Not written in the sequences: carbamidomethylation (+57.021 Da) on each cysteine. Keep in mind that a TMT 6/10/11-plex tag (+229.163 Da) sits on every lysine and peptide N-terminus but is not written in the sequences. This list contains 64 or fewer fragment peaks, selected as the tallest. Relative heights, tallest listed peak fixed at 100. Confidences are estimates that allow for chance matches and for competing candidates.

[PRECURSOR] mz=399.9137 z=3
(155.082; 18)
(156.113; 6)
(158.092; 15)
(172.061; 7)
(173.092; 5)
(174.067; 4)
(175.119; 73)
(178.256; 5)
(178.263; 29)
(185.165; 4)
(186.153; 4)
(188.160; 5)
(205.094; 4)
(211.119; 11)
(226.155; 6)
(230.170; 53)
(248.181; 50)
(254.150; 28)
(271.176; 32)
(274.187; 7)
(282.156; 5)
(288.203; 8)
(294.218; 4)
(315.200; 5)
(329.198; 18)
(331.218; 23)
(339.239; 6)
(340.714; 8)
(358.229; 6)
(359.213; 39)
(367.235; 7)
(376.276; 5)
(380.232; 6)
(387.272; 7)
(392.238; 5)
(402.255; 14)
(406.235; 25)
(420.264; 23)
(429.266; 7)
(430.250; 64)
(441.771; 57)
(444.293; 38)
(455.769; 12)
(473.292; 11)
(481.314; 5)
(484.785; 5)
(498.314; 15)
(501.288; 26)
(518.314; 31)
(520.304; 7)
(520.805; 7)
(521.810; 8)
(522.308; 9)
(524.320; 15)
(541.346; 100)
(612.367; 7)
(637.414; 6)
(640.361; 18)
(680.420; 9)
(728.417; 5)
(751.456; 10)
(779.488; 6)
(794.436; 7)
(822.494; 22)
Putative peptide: EAARPGVLR
Estimated confidence: 99%
Bond coverage: 8 of 8
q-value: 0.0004
Order not shown by the fragments: none
Fragment assignments:
(155.082; 18) "int(PG)"
(156.113; 6) "n/a"
(158.092; 15) "y1-NH3"
(172.061; 7) "n/a"
(173.092; 5) "n/a"
(174.067; 4) "n/a"
(175.119; 73) "y1"
(178.256; 5) "n/a"
(178.263; 29) "n/a"
(185.165; 4) "n/a"
(186.153; 4) "n/a"
(188.160; 5) "n/a"
(205.094; 4) "n/a"
(211.119; 11) "n/a"
(226.155; 6) "n/a"
(230.170; 53) "intact tag"
(248.181; 50) "n/a"
(254.150; 28) "int(PGV)"
(271.176; 32) "y5++"
(274.187; 7) "n/a"
(282.156; 5) "n/a"
(288.203; 8) "y2"
(294.218; 4) "n/a"
(315.200; 5) "n/a"
(329.198; 18) "b4++"
(331.218; 23) "a1"
(339.239; 6) "n/a"
(340.714; 8) "y6-NH3++"
(358.229; 6) "n/a"
(359.213; 39) "b1"
(367.235; 7) "int(PGVL)"
(376.276; 5) "n/a"
(380.232; 6) "n/a"
(387.272; 7) "y3"
(392.238; 5) "n/a"
(402.255; 14) "a2"
(406.235; 25) "b6++"
(420.264; 23) "y8++"
(429.266; 7) "n/a"
(430.250; 64) "b2"
(441.771; 57) "n/a"
(444.293; 38) "y4"
(455.769; 12) "b7++"
(473.292; 11) "a3"
(481.314; 5) "n/a"
(484.785; 5) "n/a"
(498.314; 15) "n/a"
(501.288; 26) "b3"
(518.314; 31) "n/a"
(520.304; 7) "n/a"
(520.805; 7) "n/a"
(521.810; 8) "n/a"
(522.308; 9) "n/a"
(524.320; 15) "y5-NH3"
(541.346; 100) "y5"
(612.367; 7) "n/a"
(637.414; 6) "n/a"
(640.361; 18) "b4-NH3"
(680.420; 9) "y6-NH3"
(728.417; 5) "n/a"
(751.456; 10) "y7-NH3"
(779.488; 6) "n/a"
(794.436; 7) "b6-NH3"
(822.494; 22) "y8-NH3"

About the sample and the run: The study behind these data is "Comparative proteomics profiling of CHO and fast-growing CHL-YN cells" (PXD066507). Taxonomy: Cricetulus griseus. Conditions of this sample: tmt channels: CHO-K1-IgG cells, CHL-YN-IgG cells, lung tissue (triplicates); fraction: 23. Enzyme: trypsin. MS/MS on Orbitrap Fusion Lumos, fragmentation by HCD.